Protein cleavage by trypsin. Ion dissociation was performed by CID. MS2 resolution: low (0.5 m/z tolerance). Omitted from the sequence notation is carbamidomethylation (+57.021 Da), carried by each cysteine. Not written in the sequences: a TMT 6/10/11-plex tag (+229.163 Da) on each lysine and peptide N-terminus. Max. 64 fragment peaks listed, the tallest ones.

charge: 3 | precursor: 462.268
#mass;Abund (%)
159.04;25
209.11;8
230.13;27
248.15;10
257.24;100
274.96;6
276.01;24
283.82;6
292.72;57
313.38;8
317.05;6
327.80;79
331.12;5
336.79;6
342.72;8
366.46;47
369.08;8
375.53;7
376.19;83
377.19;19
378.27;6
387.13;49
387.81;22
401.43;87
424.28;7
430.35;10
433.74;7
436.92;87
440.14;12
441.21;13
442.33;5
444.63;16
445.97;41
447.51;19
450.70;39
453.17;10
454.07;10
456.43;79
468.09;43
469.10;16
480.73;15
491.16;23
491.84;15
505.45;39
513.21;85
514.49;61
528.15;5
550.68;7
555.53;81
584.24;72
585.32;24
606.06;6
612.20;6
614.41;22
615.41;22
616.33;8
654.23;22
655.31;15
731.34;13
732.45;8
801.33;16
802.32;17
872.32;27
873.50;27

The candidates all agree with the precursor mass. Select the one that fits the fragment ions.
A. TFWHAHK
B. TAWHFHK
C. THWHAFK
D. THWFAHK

Choice D, THWFAHK. b and y ion matches: 13 for A, 9 for B, 9 for C and 17 for D.

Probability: 99%
Fragment ions: Imm-W at 159.04 | y2^2+ at 257.24 | y3^2+ at 292.72 | b3^2+ at 327.80 | b1 at 331.12 | y4^2+ at 366.46 | y1 at 376.19 | y1 13C at 377.19 | b4^2+ at 401.43 | b5^2+ at 436.92 | a2 at 440.14 | p-18^3+ at 456.43 | b2 at 468.09 | b2 13C at 469.10 | b6^2+ at 505.45 | y2 at 513.21 | y6^2+ at 528.15 | y3 at 584.24 | y3 13C at 585.32 | b3 at 654.23 | y4 at 731.34 | y4 13C at 732.45 | b4 at 801.33 | b5 at 872.32